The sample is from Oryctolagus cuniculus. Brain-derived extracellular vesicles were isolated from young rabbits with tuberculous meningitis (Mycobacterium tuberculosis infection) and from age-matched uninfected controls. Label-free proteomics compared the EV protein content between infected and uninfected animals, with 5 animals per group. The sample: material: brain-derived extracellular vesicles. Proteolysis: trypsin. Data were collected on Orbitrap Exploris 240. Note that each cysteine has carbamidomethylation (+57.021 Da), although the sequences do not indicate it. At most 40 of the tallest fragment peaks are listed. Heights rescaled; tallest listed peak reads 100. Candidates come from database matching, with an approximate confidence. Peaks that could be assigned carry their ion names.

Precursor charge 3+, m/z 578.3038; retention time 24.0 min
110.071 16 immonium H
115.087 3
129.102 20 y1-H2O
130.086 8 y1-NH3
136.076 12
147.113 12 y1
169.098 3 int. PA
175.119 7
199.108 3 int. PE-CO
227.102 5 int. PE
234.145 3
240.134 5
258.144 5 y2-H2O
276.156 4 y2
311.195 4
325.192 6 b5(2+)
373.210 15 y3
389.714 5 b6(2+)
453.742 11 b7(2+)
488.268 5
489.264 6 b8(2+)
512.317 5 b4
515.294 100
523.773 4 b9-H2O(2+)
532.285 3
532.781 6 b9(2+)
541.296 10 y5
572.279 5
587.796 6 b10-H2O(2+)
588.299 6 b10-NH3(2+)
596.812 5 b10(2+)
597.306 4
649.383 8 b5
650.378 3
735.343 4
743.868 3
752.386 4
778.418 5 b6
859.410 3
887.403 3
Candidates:
  LRLEHEQASQPAPEK | firm
Modifications: none
Chemical formula: C74H121N23O25
Share of listed intensity explained: 50%
Protein: Dystrobrevin (DTNA, A0A5F9C316)
Organism: Oryctolagus cuniculus